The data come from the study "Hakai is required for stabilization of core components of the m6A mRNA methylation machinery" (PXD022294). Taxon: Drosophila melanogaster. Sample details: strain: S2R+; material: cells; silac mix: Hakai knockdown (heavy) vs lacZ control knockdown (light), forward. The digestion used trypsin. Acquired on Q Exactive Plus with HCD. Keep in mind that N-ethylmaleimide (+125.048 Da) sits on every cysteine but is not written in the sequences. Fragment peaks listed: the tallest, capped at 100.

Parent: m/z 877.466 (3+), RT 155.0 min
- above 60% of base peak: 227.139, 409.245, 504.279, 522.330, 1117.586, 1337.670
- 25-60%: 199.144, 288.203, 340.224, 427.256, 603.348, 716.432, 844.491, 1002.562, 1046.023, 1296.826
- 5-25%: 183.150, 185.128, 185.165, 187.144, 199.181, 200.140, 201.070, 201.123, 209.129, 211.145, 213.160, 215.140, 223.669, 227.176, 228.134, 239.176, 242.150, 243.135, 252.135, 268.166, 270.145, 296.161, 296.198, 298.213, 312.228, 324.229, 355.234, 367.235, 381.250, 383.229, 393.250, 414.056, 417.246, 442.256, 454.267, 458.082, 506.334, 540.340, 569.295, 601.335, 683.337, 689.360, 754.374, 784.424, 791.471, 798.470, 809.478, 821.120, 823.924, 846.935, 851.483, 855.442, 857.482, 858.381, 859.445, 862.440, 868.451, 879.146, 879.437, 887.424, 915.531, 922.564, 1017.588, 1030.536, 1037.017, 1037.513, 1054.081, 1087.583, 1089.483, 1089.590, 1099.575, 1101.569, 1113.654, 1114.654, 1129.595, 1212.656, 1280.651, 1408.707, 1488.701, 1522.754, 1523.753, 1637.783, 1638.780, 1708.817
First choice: [+42.0106]-ALLSLPTAIADNAGYDSAQLVSELR [85%] / something unlisted [15%]
Matched intensity: 73%
Bonds covered: 20 of 24
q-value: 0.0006
Protein match: T-complex protein 1 subunit beta (CCT2, Q9W392)
Location: 442-466
Organism: Drosophila melanogaster
Residues the ladder does not order: A1-L2, P6-A8, L24-R25
Fragment matches: 183.150: internal LP-CO; 185.128: internal AI; 185.165: internal LV-CO; 199.144: a2; 199.181: internal LL-CO; 201.123: internal LS; 209.129: y3²⁺; 211.145: internal LP; 213.160: internal LV; 215.140: internal EL-CO; 227.139: b2; 227.176: internal LL; 242.150: internal QL; 243.135: internal EL; 252.135: internal PTA-H2O; 270.145: internal PTA; 288.203: y2; 312.228: a3; 340.224: b3; 383.229: internal LPTA; 409.245: b4-H2O; 417.246: y3; 427.256: b4; 454.267: internal PTAIA; 504.279: y4; 522.330: b5-H2O; 540.340: b5; 569.295: internal PTAIAD; 603.348: y5; 716.432: y6; 791.471: b8-H2O; 809.478: b8; 844.491: y7; 915.531: y8; 922.564: b9; 1002.562: y9; 1037.017: y20-H2O²⁺; 1037.513: y20-NH3²⁺; 1046.023: y20²⁺; 1099.575: y10-H2O; 1117.586: y10; 1280.651: y11; 1337.670: y12; 1408.707: y13; 1522.754: y14; 1523.753: y14 M+1; 1637.783: y15; 1638.780: y15 M+1; 1708.817: y16